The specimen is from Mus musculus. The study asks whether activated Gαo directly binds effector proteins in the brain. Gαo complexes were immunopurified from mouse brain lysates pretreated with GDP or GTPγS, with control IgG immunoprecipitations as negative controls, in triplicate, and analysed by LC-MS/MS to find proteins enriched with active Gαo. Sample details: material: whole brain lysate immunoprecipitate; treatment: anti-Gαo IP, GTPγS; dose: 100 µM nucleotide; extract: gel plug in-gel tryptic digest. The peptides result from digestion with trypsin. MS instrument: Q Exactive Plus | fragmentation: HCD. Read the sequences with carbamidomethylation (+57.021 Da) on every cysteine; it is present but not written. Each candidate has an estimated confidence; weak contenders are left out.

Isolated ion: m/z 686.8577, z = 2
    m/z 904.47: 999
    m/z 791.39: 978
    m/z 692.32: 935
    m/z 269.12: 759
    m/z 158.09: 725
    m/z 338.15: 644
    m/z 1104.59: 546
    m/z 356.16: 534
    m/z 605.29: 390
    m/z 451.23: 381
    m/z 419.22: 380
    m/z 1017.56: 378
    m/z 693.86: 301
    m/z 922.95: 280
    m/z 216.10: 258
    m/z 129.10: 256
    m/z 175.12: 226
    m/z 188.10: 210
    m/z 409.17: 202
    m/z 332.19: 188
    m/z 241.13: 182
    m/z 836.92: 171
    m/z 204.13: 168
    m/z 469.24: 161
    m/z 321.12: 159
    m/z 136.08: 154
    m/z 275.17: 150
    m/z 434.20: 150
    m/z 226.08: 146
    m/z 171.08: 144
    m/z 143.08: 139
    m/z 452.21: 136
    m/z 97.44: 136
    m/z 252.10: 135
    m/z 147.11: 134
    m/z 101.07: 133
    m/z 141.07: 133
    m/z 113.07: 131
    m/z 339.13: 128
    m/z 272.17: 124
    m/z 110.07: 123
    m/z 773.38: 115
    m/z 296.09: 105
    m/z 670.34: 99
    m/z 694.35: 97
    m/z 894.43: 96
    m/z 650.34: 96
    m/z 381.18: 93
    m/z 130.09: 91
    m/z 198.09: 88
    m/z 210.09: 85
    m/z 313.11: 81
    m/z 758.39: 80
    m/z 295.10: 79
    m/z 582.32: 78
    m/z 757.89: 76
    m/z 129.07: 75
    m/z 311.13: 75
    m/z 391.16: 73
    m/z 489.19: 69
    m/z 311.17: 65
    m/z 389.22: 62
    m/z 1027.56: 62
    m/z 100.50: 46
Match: (+26)-NQSIIVSGESGAGK
Conf.: 0.85
Mods: an acetaldehyde adduct on the N-terminus; Precursor error: +1.0 ppm; Bond coverage: 12 of 13; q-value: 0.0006; Residues whose order the peaks leave open: G8-E9
Labelled peaks:
    m/z 904.47: 999 (y10+)
    m/z 791.39: 978 (y9+)
    m/z 692.32: 935 (y8+)
    m/z 269.12: 759 (b2+)
    m/z 158.09: 725 (?)
    m/z 338.15: 644 (b3-H2O+)
    m/z 1104.59: 546 (y12+)
    m/z 356.16: 534 (b3+)
    m/z 605.29: 390 (y7+)
    m/z 451.23: 381 (b4-H2O+)
    m/z 419.22: 380 (y5+)
    m/z 1017.56: 378 (y11+)
    m/z 693.86: 301 (?)
    m/z 922.95: 280 (?)
    m/z 216.10: 258 (int(QS))
    m/z 129.10: 256 (y1-H2O+)
    m/z 175.12: 226 (?)
    m/z 188.10: 210 (int(QS-CO))
    m/z 409.17: 202 (?)
    m/z 332.19: 188 (y4+)
    m/z 241.13: 182 (a2+)
    m/z 836.92: 171 (?)
    m/z 204.13: 168 (y2+)
    m/z 469.24: 161 (b4+)
    m/z 321.12: 159 (?)
    m/z 136.08: 154 (?)
    m/z 275.17: 150 (y3+)
    m/z 434.20: 150 (?)
    m/z 226.08: 146 (?)
    m/z 171.08: 144 (?)
    m/z 143.08: 139 (?)
    m/z 452.21: 136 (b4-NH3+)
    m/z 97.44: 136 (?)
    m/z 252.10: 135 (b2-NH3+)
    m/z 147.11: 134 (y1+)
    m/z 101.07: 133 (Imm-Q)
    m/z 141.07: 133 (b1+)
    m/z 113.07: 131 (a1+)
    m/z 339.13: 128 (b3-NH3+)
    m/z 272.17: 124 (?)
    m/z 110.07: 123 (?)
    m/z 773.38: 115 (y9-H2O+)
    m/z 296.09: 105 (?)
    m/z 670.34: 99 (?)
    m/z 694.35: 97 (?)
    m/z 894.43: 96 (?)
    m/z 650.34: 96 (?)
    m/z 381.18: 93 (?)
    m/z 130.09: 91 (y1-NH3+)
    m/z 198.09: 88 (int(QS-H2O))
    m/z 210.09: 85 (?)
    m/z 313.11: 81 (?)
    m/z 758.39: 80 (?)
    m/z 295.10: 79 (?)
    m/z 582.32: 78 (b5+)
    m/z 757.89: 76 (?)
    m/z 129.07: 75 (int(GA))
    m/z 311.13: 75 (?)
    m/z 391.16: 73 (?)
    m/z 489.19: 69 (?)
    m/z 311.17: 65 (?)
    m/z 389.22: 62 (?)
    m/z 1027.56: 62 (?)
    m/z 100.50: 46 (?)